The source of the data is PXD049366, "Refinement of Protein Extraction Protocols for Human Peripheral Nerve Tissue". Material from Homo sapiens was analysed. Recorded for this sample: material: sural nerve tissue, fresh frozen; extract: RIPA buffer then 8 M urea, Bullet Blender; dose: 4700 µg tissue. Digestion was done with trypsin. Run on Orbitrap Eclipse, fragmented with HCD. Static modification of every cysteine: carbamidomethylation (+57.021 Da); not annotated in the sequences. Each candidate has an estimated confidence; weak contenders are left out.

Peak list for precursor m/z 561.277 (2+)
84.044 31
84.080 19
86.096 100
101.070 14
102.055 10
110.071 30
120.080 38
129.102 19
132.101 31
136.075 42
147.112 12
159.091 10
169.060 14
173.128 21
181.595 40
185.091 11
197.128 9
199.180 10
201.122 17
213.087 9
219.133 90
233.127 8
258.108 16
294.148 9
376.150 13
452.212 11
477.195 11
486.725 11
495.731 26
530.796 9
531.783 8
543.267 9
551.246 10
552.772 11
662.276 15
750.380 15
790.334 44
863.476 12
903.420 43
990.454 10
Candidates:
1. DPYTGQQISL [99%]
Mods: none | Formula: C49H76N12O18 | Backbone bonds with an ion: 7 of 9 | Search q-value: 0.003 | Specificity: one end was not made by the enzyme
Ion assignments:
  84.04 immonium Q-NH3
  86.10 immonium L/I
  101.07 immonium Q
  132.10 y1
  136.08 immonium Y
  185.09 a2
  201.12 y2-H2O
  213.09 b2
  219.13 y2
  376.15 b3
  477.20 b4
  662.28 b6
  790.33 b7
  903.42 b8
  990.45 b9